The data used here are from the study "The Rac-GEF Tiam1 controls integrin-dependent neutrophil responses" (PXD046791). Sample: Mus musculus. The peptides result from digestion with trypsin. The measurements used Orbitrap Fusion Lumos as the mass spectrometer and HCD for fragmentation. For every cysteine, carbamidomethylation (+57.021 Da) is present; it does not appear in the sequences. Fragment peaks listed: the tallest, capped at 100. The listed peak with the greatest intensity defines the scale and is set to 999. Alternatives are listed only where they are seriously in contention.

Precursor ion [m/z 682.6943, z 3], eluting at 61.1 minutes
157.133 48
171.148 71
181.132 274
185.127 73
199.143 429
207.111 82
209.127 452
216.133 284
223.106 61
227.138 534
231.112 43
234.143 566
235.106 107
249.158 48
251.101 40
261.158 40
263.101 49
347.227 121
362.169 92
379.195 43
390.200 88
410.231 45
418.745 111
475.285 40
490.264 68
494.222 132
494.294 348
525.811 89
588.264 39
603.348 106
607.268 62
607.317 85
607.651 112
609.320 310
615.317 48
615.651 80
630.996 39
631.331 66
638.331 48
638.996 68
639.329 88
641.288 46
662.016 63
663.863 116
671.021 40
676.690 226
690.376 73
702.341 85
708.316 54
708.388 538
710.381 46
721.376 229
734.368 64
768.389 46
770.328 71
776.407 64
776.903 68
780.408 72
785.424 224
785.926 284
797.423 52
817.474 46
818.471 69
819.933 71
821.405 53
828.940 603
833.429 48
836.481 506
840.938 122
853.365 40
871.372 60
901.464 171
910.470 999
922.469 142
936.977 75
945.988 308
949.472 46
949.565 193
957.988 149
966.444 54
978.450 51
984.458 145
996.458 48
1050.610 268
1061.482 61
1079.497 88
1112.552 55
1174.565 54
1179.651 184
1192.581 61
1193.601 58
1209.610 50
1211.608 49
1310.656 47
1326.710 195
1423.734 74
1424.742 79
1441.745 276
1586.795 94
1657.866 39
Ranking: {"[Acetyl]-IAYSKDFETLKVDFLSK": 0.85}
Modified residues: acetylation on the N-terminus
Calculated mass: 2045.0721 Da
Bonds covered: 15 of 16
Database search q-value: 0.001
Observed mass: 2045.061 Da
Order not fixed by the main ion series: S16-K17
Labelled peaks:
ion	m/z
a2	199.143
int. AY-CO	207.111
b2-H2O	209.127
y2-H2O	216.133
int. YS-CO	223.106
b2	227.138
y2	234.143
int. AY	235.106
int. YS	251.101
int. FL	261.158
int. DF	263.101
y3	347.227
int. VDF	362.169
int. YSK	379.195
b3	390.200
y7-NH3²⁺	410.231
y7²⁺	418.745
y8²⁺	475.285
int. KVDF	490.264
int. YSKD	494.222
y4	494.294
y9²⁺	525.811
y15³⁺	607.317
y15³⁺ isotope	607.651
y5	609.320
y16³⁺	630.996
y16³⁺ isotope	631.331
y11²⁺	663.863
precursor-H2O³⁺	676.690
y6-H2O	690.376
b6-H2O	702.341
y6	708.388
b12-H2O²⁺	710.381
y12²⁺	721.376
y13²⁺	785.424
y13²⁺ isotope	785.926
y7-H2O	818.471
y14-H2O²⁺	819.933
y14²⁺	828.940
y7	836.481
y15-H2O²⁺	901.464
y15²⁺	910.470
y16-H2O²⁺	936.977
y16²⁺	945.988
y8	949.565
b8-H2O	978.450
b8	996.458
y9	1050.610
b9-H2O	1079.497
y10	1179.651
b10-H2O	1192.581
y11	1326.710
y12-H2O	1423.734
y12-H2O isotope	1424.742
y12	1441.745